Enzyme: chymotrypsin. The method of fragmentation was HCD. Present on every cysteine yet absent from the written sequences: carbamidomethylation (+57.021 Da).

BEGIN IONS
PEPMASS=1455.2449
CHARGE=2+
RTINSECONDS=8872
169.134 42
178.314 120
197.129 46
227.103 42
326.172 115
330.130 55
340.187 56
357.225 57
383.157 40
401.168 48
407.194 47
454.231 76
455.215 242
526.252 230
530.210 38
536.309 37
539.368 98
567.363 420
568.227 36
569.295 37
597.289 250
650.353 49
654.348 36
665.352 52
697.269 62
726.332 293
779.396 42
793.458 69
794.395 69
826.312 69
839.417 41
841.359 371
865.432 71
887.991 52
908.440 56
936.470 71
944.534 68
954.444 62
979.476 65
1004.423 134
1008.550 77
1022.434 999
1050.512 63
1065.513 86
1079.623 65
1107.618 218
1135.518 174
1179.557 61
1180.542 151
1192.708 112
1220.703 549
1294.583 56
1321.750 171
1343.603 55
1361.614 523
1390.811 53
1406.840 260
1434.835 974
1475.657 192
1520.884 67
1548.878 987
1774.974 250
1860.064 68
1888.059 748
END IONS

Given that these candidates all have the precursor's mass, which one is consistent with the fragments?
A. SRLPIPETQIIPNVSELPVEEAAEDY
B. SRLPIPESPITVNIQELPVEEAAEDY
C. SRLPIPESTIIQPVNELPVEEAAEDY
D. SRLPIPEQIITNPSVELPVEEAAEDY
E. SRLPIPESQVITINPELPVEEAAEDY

Answer: E
Matching the b and y ions to the spectrum gives 12 for A, 12 for B, 12 for C, 12 for D and 20 for E.

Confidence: 0.99
Peaks accounted for: 169.13 int. PV-CO, 197.13 int. PV, 227.10 int. PE, 326.17 int. PVE, 330.13 int. EEA, 340.19 int. IPE, 357.23 b3, 401.17 int. EEAA, 454.23 int. INPE, 455.22 int. PVEE, 526.25 int. PVEEA, 536.31 int. PELPV, 539.37 a5, 567.36 b5, 568.23 y5, 597.29 int. PVEEAA, 654.35 int. PESQVI, 665.35 int. PELPVE, 697.27 y6, 793.46 b7, 826.31 y7, 887.99 b16++, 944.53 b17++, 1004.42 y9-H2O, 1008.55 b9, 1022.43 y9, 1079.62 a10, 1107.62 b10, 1135.52 y10, 1192.71 a11, 1220.70 b11, 1321.75 b12, 1343.60 y12-H2O, 1361.61 y12, 1406.84 a13, 1434.84 b13, 1475.66 y13, 1520.88 a14, 1548.88 b14, 1774.97 b16, 1860.06 a17, 1888.06 b17